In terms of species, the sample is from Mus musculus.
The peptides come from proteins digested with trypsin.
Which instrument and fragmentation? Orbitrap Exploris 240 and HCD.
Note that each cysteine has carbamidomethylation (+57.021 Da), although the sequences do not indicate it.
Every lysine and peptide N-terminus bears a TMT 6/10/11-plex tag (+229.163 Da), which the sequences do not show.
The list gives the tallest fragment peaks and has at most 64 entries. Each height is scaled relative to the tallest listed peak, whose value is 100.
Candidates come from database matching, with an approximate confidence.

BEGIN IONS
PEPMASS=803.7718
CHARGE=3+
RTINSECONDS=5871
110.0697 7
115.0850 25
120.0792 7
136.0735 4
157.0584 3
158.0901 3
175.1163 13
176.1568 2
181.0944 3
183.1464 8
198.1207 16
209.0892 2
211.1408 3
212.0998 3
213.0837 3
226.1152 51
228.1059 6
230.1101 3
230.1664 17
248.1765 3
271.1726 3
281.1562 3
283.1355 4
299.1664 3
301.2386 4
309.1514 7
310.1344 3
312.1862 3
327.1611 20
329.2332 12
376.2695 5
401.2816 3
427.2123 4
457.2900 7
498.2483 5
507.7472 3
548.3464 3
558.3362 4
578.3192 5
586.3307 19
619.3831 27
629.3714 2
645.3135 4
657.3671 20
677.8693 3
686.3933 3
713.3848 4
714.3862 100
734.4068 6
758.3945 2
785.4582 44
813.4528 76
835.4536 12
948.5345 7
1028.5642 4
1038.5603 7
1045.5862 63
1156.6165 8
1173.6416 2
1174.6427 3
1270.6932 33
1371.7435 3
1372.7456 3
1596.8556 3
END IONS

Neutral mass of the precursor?
The m/z less the proton mass (1.00728), all multiplied by 3, is 2408.294 Da.

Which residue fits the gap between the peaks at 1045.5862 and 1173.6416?
The spacing comes out at 128.0554. That corresponds to glutamine (Q), residue mass 128.0586.

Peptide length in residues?
A total of 20 residues.

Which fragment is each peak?
175.1163 -> y1 +R, 401.2816 -> y3 +LL, 548.3464 -> y4 +F, 619.3831 -> y5 +A, 734.4068 -> y6 +D, 835.4536 -> y7 +T, 948.5345 -> y8 +L, 1045.5862 -> y9 +P, 1173.6416 -> y10 +Q, 1270.6932 -> y11 +P, 1371.7435 -> y12 +T, 1596.8556 -> y14 +PQ, 329.2332 -> b1 +V, 457.2900 -> b2 +Q, 586.3307 -> b3 +E, 657.3671 -> b4 +A, 714.3862 -> b5 +G, 813.4528 -> b6 +V, 1038.5603 -> b8 +PQ, 158.0901 -> y1-NH3, 271.1726 -> y2-NH3, 1028.5642 -> y9-NH3, 1156.6165 -> y10-NH3, 578.3192 -> y10-H2O²⁺, 301.2386 -> a1, 558.3362 -> a3, 629.3714 -> a4, 686.3933 -> a5, 785.4582 -> a6, 183.1464 -> int(PL-CO), 198.1207 -> int(PQ-CO), 211.1408 -> int(PL), 212.0998 -> int(QT-H2O), 226.1152 -> int(PQ), 230.1101 -> int(QT), 309.1514 -> int(PQT-H2O), 312.1862 -> int(PLT), 327.1611 -> int(PQT), 427.2123 -> int(PLTD), 498.2483 -> int(PLTDA), 645.3135 -> int(PLTDAF), 120.0792 -> immonium F, 230.1664 -> cleaved tag, 1174.6427 -> y10+i, 1372.7456 -> y12+i

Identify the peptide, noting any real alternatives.
- VQEAGVPQTPQPLTDAFLLR - 99%